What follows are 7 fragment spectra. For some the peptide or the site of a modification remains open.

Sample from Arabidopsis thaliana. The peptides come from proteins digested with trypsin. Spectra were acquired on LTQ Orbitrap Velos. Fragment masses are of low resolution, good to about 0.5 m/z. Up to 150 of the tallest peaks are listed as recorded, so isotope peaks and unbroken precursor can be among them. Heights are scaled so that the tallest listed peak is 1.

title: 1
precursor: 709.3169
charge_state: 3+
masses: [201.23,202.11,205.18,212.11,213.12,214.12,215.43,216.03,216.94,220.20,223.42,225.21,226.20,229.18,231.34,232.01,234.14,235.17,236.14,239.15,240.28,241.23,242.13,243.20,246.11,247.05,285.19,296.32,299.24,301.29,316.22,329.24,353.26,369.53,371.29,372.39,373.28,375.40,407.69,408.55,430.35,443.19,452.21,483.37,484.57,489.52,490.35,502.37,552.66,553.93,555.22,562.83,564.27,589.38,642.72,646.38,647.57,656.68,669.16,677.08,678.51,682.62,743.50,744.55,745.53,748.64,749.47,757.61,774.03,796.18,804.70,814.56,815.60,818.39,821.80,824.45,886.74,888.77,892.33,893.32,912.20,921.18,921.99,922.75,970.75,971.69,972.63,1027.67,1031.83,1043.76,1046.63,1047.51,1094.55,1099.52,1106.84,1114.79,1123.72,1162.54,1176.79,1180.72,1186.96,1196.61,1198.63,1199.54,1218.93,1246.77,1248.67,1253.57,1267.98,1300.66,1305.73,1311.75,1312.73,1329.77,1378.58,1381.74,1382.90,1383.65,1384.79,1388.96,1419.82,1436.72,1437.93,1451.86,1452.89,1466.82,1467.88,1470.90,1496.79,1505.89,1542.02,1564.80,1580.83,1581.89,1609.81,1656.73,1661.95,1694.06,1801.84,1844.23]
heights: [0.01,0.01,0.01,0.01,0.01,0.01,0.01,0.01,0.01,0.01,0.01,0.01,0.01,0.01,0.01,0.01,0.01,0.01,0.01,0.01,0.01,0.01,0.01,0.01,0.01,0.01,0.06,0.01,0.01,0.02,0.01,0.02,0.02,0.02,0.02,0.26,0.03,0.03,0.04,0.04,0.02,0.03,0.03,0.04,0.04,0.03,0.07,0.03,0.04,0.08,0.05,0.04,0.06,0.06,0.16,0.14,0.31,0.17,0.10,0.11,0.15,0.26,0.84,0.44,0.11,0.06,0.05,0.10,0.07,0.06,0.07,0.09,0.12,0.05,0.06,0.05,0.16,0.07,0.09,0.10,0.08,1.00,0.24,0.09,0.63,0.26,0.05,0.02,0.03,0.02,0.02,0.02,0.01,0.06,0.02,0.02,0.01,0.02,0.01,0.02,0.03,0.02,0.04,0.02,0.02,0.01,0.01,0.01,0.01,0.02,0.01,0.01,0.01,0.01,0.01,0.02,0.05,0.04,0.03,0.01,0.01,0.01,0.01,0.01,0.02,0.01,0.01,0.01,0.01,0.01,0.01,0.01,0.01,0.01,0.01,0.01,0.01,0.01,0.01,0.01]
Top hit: GQVGGDVNVEM(+15.99)DAAPGVDLSR, carrying an aluminium ion in place of three protons (+23.958 Da) at an undetermined site
Assignment confidence: high
Assigned peaks:
  285.19 b3
  371.29 a5
  372.39 y7(2+)
  375.40 y3
  589.38 y5
  646.38 y6
  647.57 b13-18(2+)
  656.68 b13(2+)
  743.50 y7
  744.55 y7 13C
  757.61 y14(2+)
  814.56 y8
  893.32 y17(2+)
  921.18 y18(2+)
  970.75 y19(2+)

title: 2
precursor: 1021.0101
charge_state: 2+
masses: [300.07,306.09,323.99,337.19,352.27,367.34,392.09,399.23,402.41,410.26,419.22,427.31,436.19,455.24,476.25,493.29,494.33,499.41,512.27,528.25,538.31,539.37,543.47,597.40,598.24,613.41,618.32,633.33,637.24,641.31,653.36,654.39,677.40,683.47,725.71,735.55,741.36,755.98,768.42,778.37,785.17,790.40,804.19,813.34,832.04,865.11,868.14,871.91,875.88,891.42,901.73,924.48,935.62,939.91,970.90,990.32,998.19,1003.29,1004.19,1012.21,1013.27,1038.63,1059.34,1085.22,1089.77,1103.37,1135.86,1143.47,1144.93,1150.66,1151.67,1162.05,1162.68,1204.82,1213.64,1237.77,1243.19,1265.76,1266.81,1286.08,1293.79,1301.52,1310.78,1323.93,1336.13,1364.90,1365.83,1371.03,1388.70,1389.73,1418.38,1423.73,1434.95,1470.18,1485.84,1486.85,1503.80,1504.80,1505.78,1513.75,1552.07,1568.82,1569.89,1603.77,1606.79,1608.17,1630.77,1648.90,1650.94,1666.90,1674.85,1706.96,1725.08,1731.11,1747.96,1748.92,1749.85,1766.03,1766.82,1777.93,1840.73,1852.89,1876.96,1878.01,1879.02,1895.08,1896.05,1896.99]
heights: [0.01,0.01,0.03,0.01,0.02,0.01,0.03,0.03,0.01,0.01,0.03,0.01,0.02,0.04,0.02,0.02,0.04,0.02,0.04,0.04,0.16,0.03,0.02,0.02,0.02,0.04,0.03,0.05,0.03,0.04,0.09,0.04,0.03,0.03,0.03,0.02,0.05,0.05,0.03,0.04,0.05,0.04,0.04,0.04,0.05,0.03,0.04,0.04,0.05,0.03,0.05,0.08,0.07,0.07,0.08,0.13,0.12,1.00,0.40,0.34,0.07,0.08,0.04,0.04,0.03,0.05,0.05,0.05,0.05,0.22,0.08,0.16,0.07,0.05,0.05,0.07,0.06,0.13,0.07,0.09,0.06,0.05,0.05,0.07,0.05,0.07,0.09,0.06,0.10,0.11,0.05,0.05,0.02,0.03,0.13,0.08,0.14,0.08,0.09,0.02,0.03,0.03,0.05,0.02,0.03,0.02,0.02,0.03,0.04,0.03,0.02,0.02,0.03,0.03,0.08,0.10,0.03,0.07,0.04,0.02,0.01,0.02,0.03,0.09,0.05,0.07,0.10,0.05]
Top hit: (+42.01)-ESTLGFVDLLRDDYVEK
Assignment confidence: high
Assigned peaks:
  455.24 b4-18
  512.27 b5-18
  538.31 y4
  539.37 y4 13C
  633.33 y10(2+)
  653.36 y5
  654.39 y5 13C
  677.40 b6
  768.42 y6
  891.42 b8
  924.48 y7
  1012.21 prec-18(2+)
  1150.66 y9
  1151.67 y9 13C
  1265.76 y10
  1266.81 y10 13C
  1388.70 b12
  1389.73 b12 13C
  1485.84 b13-18
  1486.85 b13-18 13C
  1503.80 b13
  1504.80 b13 13C
  1568.82 y13
  1648.90 b14-18
  1666.90 b14
  1747.96 b15-18
  1748.92 b15-17
  1749.85 b15-17 13C
  1876.96 b16-18
  1878.01 b16-17
  1879.02 b16-17 13C
  1895.08 b16

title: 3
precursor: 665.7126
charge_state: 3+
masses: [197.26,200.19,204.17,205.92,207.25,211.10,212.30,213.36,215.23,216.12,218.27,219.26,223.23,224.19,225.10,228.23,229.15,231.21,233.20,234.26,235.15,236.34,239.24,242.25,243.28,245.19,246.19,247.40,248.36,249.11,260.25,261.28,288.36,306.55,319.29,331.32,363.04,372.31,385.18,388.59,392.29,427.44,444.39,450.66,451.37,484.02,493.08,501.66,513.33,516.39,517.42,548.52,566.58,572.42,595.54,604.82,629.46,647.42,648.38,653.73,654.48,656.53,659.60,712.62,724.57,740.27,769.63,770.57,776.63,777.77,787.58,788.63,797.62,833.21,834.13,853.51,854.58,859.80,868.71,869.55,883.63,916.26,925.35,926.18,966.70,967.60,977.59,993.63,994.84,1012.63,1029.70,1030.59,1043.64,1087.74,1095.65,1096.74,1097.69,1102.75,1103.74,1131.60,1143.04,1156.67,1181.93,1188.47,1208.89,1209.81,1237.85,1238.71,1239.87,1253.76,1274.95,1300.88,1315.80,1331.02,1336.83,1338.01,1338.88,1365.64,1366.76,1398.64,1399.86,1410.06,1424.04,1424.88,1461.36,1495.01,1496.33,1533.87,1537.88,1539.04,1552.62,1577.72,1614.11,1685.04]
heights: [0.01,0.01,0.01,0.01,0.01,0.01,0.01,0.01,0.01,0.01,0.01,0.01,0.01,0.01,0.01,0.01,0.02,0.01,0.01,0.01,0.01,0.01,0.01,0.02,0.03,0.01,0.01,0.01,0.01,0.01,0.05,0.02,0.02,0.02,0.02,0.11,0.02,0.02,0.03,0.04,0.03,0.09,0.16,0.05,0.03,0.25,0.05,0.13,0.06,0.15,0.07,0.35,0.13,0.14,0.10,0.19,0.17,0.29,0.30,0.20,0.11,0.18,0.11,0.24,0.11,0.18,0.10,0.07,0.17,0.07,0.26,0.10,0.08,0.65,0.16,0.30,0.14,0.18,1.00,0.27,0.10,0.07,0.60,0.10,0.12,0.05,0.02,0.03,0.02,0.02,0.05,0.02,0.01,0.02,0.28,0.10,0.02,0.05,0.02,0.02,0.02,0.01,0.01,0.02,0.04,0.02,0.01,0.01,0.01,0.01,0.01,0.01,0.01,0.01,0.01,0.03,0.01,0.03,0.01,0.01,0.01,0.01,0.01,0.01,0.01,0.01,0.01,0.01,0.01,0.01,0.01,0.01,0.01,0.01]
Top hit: (+42.01)-RNVQALEIELQSQLALK
Assignment confidence: moderate
Assigned peaks:
  242.25 y2-18
  243.28 y2-17
  260.25 y2
  331.32 y3
  363.04 b6(2+)
  427.44 b7(2+) or y4-17
  444.39 y4
  484.02 b8(2+)
  548.52 b9(2+)
  572.42 y5
  604.82 b10(2+)
  659.60 y6
  712.62 b12(2+)
  724.57 b6
  776.63 b13(2+)
  787.58 y7
  788.63 y7 13C
  833.21 b14(2+)
  853.51 b7
  854.58 b7 13C
  859.80 b15-18(2+)
  868.71 b15(2+)
  883.63 y8-17
  916.26 b16-18(2+)
  925.35 b16(2+)
  966.70 b8
  967.60 b8 13C
  1012.63 y9-17
  1029.70 y9
  1030.59 y9 13C
  1095.65 b9
  1096.74 b9 13C
  1208.89 b10
  1209.81 b10 13C

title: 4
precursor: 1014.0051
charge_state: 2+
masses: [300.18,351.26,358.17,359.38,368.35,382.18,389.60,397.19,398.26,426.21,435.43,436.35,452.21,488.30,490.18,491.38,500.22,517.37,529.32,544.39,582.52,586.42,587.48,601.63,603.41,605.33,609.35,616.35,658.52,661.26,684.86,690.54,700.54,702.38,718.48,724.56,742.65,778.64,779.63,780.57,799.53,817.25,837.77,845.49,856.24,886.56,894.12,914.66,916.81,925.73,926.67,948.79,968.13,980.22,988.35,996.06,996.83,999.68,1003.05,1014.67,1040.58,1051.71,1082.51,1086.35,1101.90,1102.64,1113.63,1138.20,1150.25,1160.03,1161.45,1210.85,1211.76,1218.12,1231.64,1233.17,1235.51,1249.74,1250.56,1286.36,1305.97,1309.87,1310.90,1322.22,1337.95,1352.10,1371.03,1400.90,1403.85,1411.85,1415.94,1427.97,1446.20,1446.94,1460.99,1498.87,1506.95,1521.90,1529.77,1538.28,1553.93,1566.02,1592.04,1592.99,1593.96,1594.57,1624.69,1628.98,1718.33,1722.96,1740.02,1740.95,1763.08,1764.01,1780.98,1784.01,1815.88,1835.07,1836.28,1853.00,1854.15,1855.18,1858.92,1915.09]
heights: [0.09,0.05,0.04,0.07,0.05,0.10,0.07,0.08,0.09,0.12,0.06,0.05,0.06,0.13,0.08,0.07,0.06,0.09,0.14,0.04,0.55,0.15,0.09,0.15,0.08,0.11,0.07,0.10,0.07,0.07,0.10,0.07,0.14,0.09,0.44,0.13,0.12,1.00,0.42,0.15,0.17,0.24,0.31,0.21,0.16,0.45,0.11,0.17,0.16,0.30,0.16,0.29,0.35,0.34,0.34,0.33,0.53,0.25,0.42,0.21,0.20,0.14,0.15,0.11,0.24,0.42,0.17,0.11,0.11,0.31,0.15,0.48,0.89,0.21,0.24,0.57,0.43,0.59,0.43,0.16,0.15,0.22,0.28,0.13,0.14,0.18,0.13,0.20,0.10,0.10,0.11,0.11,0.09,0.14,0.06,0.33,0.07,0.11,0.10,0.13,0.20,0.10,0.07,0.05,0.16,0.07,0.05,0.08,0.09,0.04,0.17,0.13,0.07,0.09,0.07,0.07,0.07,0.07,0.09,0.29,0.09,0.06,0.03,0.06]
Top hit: (+42.01)-EGNFDLVGNNFPVFFIR
Assignment confidence: high
Assigned peaks:
  435.43 y3
  582.52 y4
  605.33 b5
  690.54 a6
  700.54 b6-18
  718.48 b6
  778.64 y6
  779.63 y6 13C
  799.53 b7-18
  925.73 y7
  926.67 y7 13C
  1102.64 b10
  1210.85 y10
  1231.64 b11-18
  1249.74 b11
  1250.56 b11 13C
  1309.87 y11
  1722.96 b15-17
  1740.02 b15
  1740.95 b15 13C
  1780.98 y15-18
  1835.07 b16-18
  1853.00 b16
  1854.15 b16 13C

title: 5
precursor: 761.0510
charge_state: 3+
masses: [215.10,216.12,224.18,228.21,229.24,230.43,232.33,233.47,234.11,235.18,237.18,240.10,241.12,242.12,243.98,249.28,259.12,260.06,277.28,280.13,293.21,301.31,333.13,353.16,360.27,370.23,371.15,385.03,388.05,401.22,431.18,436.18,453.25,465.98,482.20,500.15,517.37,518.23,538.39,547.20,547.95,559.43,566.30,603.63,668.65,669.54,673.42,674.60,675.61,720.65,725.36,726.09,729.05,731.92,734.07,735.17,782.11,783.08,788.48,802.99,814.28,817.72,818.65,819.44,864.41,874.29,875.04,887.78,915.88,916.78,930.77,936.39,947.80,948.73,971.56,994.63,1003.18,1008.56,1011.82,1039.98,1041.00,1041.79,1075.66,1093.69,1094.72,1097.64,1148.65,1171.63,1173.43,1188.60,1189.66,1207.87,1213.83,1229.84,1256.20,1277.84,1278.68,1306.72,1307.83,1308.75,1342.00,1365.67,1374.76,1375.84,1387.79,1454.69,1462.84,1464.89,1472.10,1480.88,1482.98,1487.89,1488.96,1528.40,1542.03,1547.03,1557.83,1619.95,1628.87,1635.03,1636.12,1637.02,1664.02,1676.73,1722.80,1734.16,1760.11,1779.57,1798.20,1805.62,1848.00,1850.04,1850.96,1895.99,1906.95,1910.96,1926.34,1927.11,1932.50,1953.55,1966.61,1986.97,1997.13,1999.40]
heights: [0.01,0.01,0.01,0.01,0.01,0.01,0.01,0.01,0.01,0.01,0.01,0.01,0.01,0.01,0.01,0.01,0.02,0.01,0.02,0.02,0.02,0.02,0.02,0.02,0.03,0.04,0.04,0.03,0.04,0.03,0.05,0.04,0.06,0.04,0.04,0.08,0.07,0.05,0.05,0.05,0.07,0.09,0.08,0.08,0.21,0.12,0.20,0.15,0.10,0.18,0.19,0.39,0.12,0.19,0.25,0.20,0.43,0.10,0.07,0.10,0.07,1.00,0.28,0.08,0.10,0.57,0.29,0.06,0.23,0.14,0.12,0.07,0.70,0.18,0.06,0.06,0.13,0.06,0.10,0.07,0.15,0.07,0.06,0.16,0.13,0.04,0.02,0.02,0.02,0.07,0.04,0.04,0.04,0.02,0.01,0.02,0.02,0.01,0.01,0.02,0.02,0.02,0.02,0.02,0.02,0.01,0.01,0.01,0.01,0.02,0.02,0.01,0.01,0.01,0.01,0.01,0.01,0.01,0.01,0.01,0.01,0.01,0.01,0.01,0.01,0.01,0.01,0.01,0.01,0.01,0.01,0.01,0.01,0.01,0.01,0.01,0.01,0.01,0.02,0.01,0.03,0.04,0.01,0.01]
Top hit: SN(+0.98)GQM(+15.99)LAINEIYEKNPTTIK
Assignment confidence: high
Lower-ranked matches: SNGQ(+0.98)M(+15.99)LAINEIYEKNPTTIK (very low)
Same sequence; the site is what is uncertain.
Assigned peaks for the leading candidate:
  370.23 b4-18
  371.15 b4-17
  388.05 b4
  401.22 y7(2+)
  465.98 y8(2+)
  517.37 b5-18
  559.43 y5
  668.65 y11(2+)
  673.42 y6
  725.36 y12(2+)
  731.92 b13-18(2+)
  782.11 y13(2+)
  817.72 y14(2+)
  874.29 y15(2+)
  930.77 y8
  947.80 y16(2+)
  1011.82 y17(2+) or b18(2+)
  1039.98 y18(2+)
  1093.69 y9
  1094.72 y9 13C
  1097.64 y19(2+)
  1171.63 b11-17
  1188.60 b11
  1189.66 b11 13C

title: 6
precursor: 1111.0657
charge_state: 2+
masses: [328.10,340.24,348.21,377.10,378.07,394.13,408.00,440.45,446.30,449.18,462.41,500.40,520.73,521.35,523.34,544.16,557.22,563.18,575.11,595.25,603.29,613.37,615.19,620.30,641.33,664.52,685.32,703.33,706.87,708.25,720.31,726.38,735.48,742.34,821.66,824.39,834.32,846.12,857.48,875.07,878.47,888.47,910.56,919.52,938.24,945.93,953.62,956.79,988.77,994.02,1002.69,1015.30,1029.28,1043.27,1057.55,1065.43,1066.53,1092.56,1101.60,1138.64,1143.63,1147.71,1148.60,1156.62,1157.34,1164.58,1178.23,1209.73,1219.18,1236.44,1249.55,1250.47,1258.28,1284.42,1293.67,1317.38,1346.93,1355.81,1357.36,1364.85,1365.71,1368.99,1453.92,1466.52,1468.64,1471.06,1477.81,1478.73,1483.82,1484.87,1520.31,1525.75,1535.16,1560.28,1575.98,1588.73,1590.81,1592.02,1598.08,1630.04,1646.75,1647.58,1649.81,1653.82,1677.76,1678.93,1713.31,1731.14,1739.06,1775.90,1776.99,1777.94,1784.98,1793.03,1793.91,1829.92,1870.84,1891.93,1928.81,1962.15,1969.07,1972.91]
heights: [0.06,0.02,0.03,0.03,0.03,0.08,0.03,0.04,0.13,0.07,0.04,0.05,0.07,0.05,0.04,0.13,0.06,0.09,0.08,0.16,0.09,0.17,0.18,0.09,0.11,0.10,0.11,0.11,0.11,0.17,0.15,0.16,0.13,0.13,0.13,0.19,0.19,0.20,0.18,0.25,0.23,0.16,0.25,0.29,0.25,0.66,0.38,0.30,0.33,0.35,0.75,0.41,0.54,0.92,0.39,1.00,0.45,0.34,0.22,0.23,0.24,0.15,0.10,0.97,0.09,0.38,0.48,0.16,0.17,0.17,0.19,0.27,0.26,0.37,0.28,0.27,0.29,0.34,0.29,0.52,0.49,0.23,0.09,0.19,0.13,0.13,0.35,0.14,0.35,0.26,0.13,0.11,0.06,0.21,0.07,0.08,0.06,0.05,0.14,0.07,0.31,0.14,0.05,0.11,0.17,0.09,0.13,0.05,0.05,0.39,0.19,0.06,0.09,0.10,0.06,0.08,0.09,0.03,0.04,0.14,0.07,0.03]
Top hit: SLDLDSIIAEVKAQYEDIAQ
Assignment confidence: very high
Assigned peaks:
  446.30 y4
  544.16 b5
  557.22 y5-18
  575.11 y5
  603.29 a6
  613.37 b6-18
  720.31 y6-18
  726.38 b7-18
  857.48 b8
  910.56 b9-18
  919.52 y8-18
  945.93 b17(2+)
  953.62 y17(2+)
  1002.69 b18(2+)
  1057.55 b10
  1065.43 y9
  1066.53 y9 13C
  1138.64 b11-18
  1156.62 b11
  1164.58 y10
  1293.67 y11
  1355.81 b13
  1364.85 y12
  1365.71 y12 13C
  1477.81 y13
  1478.73 y13 13C
  1483.82 b14
  1484.87 b14 13C
  1590.81 y14
  1646.75 b15
  1647.58 b15 13C
  1677.76 y15
  1678.93 y15 13C
  1775.90 b16
  1776.99 b16 13C
  1793.03 y16
  1793.91 y16 13C

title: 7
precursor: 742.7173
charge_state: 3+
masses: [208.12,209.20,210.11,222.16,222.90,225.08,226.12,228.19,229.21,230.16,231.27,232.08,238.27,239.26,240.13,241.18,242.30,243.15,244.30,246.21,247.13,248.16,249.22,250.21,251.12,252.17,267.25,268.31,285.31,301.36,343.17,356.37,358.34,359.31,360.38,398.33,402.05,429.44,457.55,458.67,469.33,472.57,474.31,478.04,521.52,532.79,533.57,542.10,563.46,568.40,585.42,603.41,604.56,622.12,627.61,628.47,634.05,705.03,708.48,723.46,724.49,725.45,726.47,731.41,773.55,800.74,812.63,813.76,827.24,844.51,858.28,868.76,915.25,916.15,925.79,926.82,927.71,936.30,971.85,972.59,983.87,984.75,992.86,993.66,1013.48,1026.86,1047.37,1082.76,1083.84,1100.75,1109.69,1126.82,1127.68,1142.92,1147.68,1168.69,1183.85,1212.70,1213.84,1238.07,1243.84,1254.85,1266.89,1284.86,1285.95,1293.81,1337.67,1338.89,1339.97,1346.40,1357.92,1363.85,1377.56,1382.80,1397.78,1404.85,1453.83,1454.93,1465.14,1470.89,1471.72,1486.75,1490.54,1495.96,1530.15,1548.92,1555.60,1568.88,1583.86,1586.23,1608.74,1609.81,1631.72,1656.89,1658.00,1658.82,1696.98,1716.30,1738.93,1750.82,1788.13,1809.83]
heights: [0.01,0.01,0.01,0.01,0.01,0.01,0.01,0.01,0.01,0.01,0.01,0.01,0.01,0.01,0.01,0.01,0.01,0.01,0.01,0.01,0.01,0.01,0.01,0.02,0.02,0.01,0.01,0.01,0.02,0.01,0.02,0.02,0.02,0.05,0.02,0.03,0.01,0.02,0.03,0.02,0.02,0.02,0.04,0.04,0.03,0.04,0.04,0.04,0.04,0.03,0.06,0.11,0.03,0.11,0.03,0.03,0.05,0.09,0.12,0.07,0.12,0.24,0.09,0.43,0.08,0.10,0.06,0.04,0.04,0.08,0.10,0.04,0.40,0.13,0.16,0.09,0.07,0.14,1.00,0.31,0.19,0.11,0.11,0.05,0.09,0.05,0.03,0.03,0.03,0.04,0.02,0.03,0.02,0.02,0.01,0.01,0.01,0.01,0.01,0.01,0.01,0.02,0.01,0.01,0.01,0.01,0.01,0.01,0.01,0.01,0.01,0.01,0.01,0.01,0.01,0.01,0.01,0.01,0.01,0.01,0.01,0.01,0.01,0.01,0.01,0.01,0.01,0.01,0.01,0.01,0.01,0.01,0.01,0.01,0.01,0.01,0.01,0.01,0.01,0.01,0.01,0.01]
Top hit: NKLNDLEDALQQAK(+42.01)EDLAR
Assignment confidence: high
Assigned peaks:
  359.31 y3
  474.31 y4
  568.40 b5-17
  603.41 y5
  604.56 y5 13C
  634.05 y11-18(2+)
  705.03 y18(3+)
  773.55 y6
  844.51 y7
  925.79 b16-18(2+)
  936.30 y16(2+)
  972.59 y8
  983.87 y17-18(2+) or y17-17(2+)
  992.86 y17(2+)
  1013.48 b9
  1026.86 b18(2+)
  1100.75 y9
  1126.82 b10
  1127.68 b10 13C